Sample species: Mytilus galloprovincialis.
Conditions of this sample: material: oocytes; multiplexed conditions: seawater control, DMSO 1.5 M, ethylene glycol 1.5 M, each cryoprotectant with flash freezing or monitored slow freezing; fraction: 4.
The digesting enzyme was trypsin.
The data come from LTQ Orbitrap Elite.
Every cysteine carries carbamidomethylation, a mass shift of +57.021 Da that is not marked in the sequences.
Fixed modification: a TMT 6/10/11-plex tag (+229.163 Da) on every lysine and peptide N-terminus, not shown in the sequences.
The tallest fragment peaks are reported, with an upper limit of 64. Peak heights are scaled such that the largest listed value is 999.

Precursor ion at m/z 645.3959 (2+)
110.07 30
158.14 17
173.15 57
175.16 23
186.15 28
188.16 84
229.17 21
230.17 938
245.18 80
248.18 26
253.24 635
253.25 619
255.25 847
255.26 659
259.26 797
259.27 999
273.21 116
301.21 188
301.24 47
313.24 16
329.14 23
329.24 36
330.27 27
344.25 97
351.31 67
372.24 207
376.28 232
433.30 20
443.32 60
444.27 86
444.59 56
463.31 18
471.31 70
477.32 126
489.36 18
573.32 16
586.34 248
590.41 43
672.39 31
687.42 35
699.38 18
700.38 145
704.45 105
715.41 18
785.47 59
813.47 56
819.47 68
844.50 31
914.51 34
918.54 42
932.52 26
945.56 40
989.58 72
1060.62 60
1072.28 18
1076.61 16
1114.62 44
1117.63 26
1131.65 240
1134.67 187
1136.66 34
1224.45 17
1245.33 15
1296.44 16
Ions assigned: 376.28 -> y(1), 477.32 -> y(2), 590.41 -> y(3), 704.45 -> y(4), 819.47 -> y(5), 918.54 -> y(6), 989.58 -> y(7), 301.21 -> b(1), 372.24 -> b(2), 471.31 -> b(3), 586.34 -> b(4), 700.38 -> b(5), 813.47 -> b(6), 914.51 -> b(7), 687.42 -> y(4)-NH3, 273.21 -> a(1), 344.25 -> a(2), 443.32 -> a(3), 672.39 -> a(5), 785.47 -> a(6), 329.14 -> int. VDN, 230.17 -> tag ion
Top hit: AAVDNLTK
Confidence: near certain
Modifications: only the fixed ones
Elemental formula: C51[13C]8H102N12[15N]2O17
Monoisotopic mass: 1288.7756 Da
Error: +1.2 ppm
Share of listed intensity explained: 33%
Backbone bonds with an ion: 7 of 7
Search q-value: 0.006
Source protein: Peroxisomal trans-2-enoyl-CoA reductase (MGAL_10B018860, A0A8B6DQA6)
Position in protein: 174-181
Measured neutral mass: 1288.777 Da
Stretches of unproven order: none